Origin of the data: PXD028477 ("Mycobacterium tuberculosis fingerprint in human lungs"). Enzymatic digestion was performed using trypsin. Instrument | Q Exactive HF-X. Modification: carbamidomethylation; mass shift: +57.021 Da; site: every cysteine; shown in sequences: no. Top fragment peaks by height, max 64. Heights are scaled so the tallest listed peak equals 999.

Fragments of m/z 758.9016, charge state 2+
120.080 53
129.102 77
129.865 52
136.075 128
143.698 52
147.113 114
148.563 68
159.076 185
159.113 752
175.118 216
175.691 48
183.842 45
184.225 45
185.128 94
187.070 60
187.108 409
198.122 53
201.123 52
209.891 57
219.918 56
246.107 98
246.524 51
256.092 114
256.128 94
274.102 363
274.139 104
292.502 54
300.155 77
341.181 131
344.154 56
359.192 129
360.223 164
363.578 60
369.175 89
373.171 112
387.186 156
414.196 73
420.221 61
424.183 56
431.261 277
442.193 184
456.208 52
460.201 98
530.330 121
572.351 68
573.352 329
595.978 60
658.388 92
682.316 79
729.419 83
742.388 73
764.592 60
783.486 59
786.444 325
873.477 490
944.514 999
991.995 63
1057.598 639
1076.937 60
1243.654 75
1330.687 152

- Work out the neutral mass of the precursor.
  The neutral mass is 1515.789 Da, from (m/z − 1.00728) × 2.

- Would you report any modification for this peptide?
  Yes, deamidation on N4.

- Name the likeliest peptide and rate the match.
  SVSN[+0.9840]AIASGAQVANVK (confidence 98%)

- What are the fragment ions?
  y10 = 944.514, a2 = 159.113, y11 = 1057.598, y9 = 873.477, b2 = 187.108, int(SN[+0.9840]A) = 274.102, y8 = 786.444, y4 = 431.261, int(AS) = 159.076, b5-18 = 442.193, y3 = 360.223, int(SN[+0.9840]AI) = 387.186, y14 = 1330.687, y5 = 530.330, int(SN[+0.9840]A-18) = 256.092, y1 = 147.113, int(VSN[+0.9840]A) = 373.171, b3 = 274.139, b5 = 460.201, b3-18 = 256.128, int(AI) = 185.128, y6 = 658.388, y7 = 729.419, int(N[+0.9840]AI) = 300.155, y1-18 = 129.102, y13 = 1243.654, int(N[+0.9840]A) = 187.070, int(SGAQ) = 344.154

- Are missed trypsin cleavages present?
  There are none.

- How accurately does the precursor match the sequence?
  The theoretical m/z is 758.9019, which gives an error of -0.4 ppm.

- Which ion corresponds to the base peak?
  At m/z 944.514 the ion is y10, which denotes the last 10 residues (ASGAQVANVK), charge 1+.